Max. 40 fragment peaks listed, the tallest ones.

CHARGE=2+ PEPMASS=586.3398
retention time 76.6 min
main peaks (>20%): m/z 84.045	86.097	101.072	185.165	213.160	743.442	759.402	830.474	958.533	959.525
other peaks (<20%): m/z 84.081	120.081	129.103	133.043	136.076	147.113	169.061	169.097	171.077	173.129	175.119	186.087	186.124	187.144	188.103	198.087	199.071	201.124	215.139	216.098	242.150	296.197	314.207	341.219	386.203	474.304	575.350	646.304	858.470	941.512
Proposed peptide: VLQ[+0.9840]SPATTVVR
How sure: 75%
Alternative assignments: VLQSPATTVVR isolated at M+1, probability 25%
The 1 Da shift has two readings: isotope or deamidation.
Neutral mass: 1170.665 Da
Annotation for the leading candidate:
ion	m/z
y1	175.119
y4	474.304
y5	575.350
y7	743.442
y8	830.474
y9	959.525
b2	213.160
y9-H2O	941.512
a2	185.165
a3	314.207
PA internal	169.097
TV-CO internal	173.129
TV internal	201.124
imm. L/I	86.097

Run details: Organism of origin: Homo sapiens. The sample: material: cell line; strain: HEYA8. Peptides were produced with trypsin as the protease. These are HCD spectra.